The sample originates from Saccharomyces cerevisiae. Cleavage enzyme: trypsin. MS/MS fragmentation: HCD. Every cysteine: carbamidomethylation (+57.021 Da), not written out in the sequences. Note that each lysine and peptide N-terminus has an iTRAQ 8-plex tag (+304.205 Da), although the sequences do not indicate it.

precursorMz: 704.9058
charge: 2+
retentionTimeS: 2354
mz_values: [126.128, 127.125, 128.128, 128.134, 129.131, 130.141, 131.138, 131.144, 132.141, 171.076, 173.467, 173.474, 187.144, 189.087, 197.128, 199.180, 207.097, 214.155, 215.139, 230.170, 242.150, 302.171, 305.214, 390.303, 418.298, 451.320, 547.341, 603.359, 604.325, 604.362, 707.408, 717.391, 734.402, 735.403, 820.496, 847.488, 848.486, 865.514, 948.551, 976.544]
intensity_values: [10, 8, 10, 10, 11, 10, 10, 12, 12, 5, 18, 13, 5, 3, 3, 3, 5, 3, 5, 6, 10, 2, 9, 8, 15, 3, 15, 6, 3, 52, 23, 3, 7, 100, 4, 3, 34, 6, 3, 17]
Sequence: IEGMLQLLTS
Posterior probability: 0.99
Mods: only the fixed ones | Monoisotopic mass: 1407.7950 Da | Mass error: +1.4 ppm | Explained intensity: 66% | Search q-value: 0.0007 | Protein match: U3 small nucleolar RNA-associated protein 15 (UTP15, Q04305) | Taxon: Saccharomyces cerevisiae | Observed mass: 1407.797 Da | Order not fixed by the main ion series: T9-S10
Fragment assignments: 187.144 -> internal LT-CO, 189.087 -> y2-H2O+, 197.128 -> internal LT-H2O, 207.097 -> y2+, 214.155 -> internal LQ-CO, 215.139 -> internal LT, 242.150 -> internal LQ, 302.171 -> y3-H2O+, 305.214 -> cleaved tag, 390.303 -> a1+, 418.298 -> b1+, 547.341 -> b2+, 604.362 -> b3+, 707.408 -> a4+, 717.391 -> b4-H2O+, 735.403 -> b4+, 820.496 -> a5+, 848.486 -> b5+, 948.551 -> a6+, 976.544 -> b6+